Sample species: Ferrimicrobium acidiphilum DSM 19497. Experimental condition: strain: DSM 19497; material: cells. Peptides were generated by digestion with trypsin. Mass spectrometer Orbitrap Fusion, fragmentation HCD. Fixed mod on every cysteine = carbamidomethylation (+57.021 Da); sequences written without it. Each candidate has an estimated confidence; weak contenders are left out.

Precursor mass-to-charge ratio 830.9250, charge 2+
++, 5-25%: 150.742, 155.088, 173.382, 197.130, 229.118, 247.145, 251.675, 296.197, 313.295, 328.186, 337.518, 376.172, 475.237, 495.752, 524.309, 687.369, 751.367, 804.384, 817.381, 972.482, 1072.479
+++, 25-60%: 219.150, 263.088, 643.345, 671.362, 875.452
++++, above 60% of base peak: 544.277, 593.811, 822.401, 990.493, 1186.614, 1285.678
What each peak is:
mz,ion
263.09,y2 +DE
376.17,y3 +L
475.24,y4 +V
671.36,y6 +PV
751.37,b6
822.40,b7 +A
990.49,b9 +PA
495.75,b9²⁺
544.28,b10²⁺ +P
1186.61,b11 +V
593.81,b11²⁺
1285.68,b12 +V
643.35,b12²⁺
804.38,b7-H2O
972.48,b9-H2O
197.13,internal PV
229.12,internal LD
296.20,internal PVV
328.19,internal VLD
524.31,internal PVVLD
Plausible peptides:
1. ELIHEEAPAPVVLDE (99%)
Modifications: none; Chemical formula: C74H117N17O26; Monoisotopic mass: 1659.8356 Da; Mass error: -0.1 ppm; Explained intensity: 81%; Taxon: Ferrimicrobium acidiphilum; Observed mass: 1659.835 Da; Termini: one end was not made by the enzyme